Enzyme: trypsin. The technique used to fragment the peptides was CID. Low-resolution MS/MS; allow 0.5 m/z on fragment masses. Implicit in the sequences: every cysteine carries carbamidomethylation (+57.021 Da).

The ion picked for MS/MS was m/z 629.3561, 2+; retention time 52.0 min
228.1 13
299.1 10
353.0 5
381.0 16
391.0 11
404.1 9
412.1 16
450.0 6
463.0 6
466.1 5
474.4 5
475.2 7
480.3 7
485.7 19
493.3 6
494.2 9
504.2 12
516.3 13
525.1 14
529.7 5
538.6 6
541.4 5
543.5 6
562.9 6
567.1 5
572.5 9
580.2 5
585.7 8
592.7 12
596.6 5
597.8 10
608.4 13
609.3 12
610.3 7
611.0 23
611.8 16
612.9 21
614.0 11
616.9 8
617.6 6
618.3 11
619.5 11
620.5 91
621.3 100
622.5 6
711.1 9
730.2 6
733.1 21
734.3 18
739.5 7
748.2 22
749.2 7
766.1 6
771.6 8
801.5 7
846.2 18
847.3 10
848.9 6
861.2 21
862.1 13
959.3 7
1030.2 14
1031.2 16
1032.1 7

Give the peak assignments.
b2: 228.1
b3: 299.1
y4: 404.1
b4: 412.1
y5: 475.2
b5: 525.1
precursor-H2O^2: 620.5
precursor-NH3^2: 621.3
y7: 733.1
b7-NH3: 766.1
y8: 846.2
y8 13C: 847.3
y9: 959.3
y10: 1030.2

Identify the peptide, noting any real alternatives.
INALIEEAGSLK
Assignment confidence: secure

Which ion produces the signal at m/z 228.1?
That's b2 at m/z 228.1, in other words the first 2 residues (IN), charge 1+.

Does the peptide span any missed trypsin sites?
No missed sites.

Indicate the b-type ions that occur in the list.
b2, b3, b4 and b5.